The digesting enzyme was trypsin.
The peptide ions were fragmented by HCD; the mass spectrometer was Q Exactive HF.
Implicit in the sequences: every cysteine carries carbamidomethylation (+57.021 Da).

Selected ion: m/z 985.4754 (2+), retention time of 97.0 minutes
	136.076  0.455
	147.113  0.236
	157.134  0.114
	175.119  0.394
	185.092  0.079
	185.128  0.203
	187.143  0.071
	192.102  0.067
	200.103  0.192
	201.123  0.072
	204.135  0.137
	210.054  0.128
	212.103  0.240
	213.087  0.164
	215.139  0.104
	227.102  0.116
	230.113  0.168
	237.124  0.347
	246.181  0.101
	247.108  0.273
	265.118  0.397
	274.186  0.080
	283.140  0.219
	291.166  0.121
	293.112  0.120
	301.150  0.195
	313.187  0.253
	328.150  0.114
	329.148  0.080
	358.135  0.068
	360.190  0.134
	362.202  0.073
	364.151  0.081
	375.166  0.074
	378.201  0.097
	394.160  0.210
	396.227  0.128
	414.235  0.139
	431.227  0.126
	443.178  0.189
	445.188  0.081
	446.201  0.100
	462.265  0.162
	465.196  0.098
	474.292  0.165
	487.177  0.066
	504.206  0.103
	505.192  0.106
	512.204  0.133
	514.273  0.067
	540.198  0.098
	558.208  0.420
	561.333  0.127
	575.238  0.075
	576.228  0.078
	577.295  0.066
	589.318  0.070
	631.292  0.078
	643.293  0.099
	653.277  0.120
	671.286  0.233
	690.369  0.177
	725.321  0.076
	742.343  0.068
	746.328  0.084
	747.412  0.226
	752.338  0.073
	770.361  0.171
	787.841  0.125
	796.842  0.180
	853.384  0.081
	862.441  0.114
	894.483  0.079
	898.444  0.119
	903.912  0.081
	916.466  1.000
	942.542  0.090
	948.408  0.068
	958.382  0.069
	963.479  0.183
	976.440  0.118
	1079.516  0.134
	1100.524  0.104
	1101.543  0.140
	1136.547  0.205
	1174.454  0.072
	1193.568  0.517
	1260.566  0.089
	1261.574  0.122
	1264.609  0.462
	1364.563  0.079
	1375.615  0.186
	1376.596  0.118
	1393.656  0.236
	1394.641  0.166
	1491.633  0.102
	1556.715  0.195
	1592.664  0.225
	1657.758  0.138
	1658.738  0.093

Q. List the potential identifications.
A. IAQTYEAGGYPETDDLVK
Match confidence: 99%

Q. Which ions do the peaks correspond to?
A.
  136.076 immonium Y
  147.113 y1
  157.134 a2
  185.128 b2
  246.181 y2
  283.140 int. AQT-H2O
  301.150 int. AQT
  313.187 b3
  328.150 int. PET
  364.151 int. YEA
  375.166 int. GGYP
  394.160 int. TYE
  396.227 b4-H2O
  414.235 b4
  443.178 int. PETD
  465.196 int. TYEA
  474.292 y4
  558.208 int. PETDD
  577.295 b5
  589.318 y5
  671.286 int. PETDDL
  690.369 y6
  898.444 y8-H2O
  916.466 y8
  1079.516 y9
  1136.547 y10
  1193.568 y11
  1264.609 y12
  1393.656 y13
  1556.715 y14
  1657.758 y15
Apparently also in the isolation window: YTITDDCHTDWVSTVR (2+, m/z 984.94): y1 175.119, b2 265.118, y2 274.186, b3 378.201, y4 462.265, y5 561.333, y6 747.412, y7 862.441